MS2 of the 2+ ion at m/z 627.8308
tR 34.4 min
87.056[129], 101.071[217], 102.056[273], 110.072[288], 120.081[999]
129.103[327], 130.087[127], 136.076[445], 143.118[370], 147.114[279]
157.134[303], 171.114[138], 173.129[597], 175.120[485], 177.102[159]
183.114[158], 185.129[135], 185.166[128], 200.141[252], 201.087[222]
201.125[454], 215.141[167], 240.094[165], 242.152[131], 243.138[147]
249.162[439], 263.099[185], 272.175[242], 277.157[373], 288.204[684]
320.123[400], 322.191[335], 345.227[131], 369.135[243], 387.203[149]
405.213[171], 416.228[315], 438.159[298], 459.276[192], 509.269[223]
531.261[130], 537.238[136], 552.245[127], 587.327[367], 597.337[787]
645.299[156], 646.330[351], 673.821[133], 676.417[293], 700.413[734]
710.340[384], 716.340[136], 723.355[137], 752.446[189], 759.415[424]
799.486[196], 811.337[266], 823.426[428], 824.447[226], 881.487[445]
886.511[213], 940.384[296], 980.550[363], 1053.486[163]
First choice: [Gln->pyro-Glu]-QGAESVLQNGLR [almost certain, 99%]
Modifications: cyclisation to pyroglutamate on the N-terminus; Elemental formula: C52H87N17O19; Mass error: +8.5 ppm; Backbone bonds with an ion: 9 of 11; Organism: Homo sapiens; Precursor neutral mass: 1253.647 Da; Residues whose order the peaks leave open: Q1-A3
Peaks accounted for:
imm(N) 87.056
imm(Q) 101.071
imm(E) 102.056
y1 175.120
b3 240.094
y2 288.204
y3 345.227
b4 369.135
b5-H2O 438.159
y4 459.276
b6-H2O 537.238
y5 587.327
y6 700.413
y7 799.486
y8 886.511

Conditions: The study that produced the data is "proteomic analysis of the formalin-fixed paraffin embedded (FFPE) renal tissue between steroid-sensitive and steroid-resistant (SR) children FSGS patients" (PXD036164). Biological source: Homo sapiens. Experimental condition: material: kidney biopsy, formalin-fixed paraffin-embedded; clinical group: focal segmental glomerulosclerosis (children). enzyme=trypsin. Mass spectrometer: Q Exactive HF. Fragmentation method: HCD.